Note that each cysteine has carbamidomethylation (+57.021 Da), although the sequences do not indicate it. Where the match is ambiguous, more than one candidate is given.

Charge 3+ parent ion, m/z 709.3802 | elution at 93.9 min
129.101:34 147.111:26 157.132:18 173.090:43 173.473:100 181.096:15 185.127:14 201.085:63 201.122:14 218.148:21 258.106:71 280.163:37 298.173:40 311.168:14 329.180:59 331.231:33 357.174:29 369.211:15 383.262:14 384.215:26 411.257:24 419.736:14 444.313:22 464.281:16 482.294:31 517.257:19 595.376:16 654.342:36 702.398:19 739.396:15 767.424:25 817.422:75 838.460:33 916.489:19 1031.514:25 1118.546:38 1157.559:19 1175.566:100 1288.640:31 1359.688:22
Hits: {"AEGVPTVIAIGSDVDEEILAK": "very strong"}
Calculated monoisotopic mass: 2125.1154 Da | Error: +1.6 ppm | Share of listed intensity explained: 81% | Backbone bonds with an ion: 16 of 20 | Protein match: Phosphorylase b kinase regulatory subunit (ROHU_015029, A0A498NR97) | Location: 943-963 | Protein's organism: Labeo rohita | Measured neutral mass: 2125.119 Da
Peak labels: 147.11 (y1) | 218.15 (y2) | 331.23 (y3) | 444.31 (y4) | 702.40 (y6) | 817.42 (y7) | 916.49 (y8) | 1031.51 (y9) | 1118.55 (y10) | 1175.57 (y11) | 1288.64 (y12) | 1359.69 (y13) | 201.09 (b2) | 258.11 (b3) | 357.17 (b4) | 654.34 (b7) | 767.42 (b8) | 838.46 (b9) | 129.10 (y1-H2O) | 201.12 (y2-NH3) | 1157.56 (y11-H2O) | 173.09 (a2) | 329.18 (a4) | 157.13 (int(IA-CO)) | 185.13 (int(IA)) | 280.16 (int(VPT-H2O)) | 298.17 (int(VPT)) | 411.26 (int(PTVI)) | 482.29 (int(PTVIA)) | 595.38 (int(PTVIAI))

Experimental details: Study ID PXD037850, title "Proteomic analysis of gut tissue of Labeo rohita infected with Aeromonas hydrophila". Sample species: Labeo rohita. Sample details: material: intestine tissue; treatment: vehicle (PBS injection); time: 48 hours post infection. Protease: trypsin. The instrument was Orbitrap Fusion, and the fragmentation method was HCD.